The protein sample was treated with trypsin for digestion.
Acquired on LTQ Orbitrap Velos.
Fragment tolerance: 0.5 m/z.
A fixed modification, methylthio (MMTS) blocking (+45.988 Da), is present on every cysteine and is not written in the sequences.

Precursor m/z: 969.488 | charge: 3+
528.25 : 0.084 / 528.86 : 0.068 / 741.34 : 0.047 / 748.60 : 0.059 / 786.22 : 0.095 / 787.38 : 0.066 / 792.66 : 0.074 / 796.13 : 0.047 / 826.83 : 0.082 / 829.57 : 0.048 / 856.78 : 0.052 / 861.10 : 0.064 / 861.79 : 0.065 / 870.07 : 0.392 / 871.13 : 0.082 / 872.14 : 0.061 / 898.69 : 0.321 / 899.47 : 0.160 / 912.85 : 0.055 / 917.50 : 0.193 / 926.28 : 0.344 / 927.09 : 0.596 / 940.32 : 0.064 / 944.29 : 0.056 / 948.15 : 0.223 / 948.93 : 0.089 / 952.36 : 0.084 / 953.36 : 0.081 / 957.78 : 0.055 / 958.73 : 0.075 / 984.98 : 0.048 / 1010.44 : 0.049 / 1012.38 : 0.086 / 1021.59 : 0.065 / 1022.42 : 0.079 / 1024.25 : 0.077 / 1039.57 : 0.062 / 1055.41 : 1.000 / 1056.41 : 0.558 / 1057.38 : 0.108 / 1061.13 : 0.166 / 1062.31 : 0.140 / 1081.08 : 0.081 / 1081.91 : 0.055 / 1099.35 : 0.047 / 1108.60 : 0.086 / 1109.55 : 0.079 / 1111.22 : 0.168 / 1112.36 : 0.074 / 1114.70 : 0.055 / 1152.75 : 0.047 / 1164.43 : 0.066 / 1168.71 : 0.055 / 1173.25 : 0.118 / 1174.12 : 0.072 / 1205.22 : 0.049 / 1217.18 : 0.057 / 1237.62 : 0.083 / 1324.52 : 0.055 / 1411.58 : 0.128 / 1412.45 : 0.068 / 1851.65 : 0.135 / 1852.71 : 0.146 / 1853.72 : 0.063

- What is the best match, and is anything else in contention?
  LCWLESSFVGSRPTEIPATPNVTDLK
Conf.: firm

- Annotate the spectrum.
  y7 = 786.22; y10 = 1055.41; y10++ = 528.25; y15++ = 826.83; y17++ = 898.69; y18++ = 948.15; y19++ = 1021.59; y21++ = 1108.60; y22++ = 1173.25; b9 = 1111.22; b12 = 1411.58; b16 = 1851.65; b16++ = 926.28; b18++ = 1010.44; b19++ = 1061.13; y9-H2O = 940.32; b16-H2O++ = 917.50; y16++ or b15++ = 870.07; b8 or y19-H2O++ = 1012.38; y10 M+1 = 1056.41; b9 M+1 = 1112.36; b12 M+1 = 1412.45; b16 M+1 = 1852.71

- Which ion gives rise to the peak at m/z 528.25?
  The ion observed at m/z 528.25 is y10++. It represents the last 10 residues (PATPNVTDLK), charge 2+.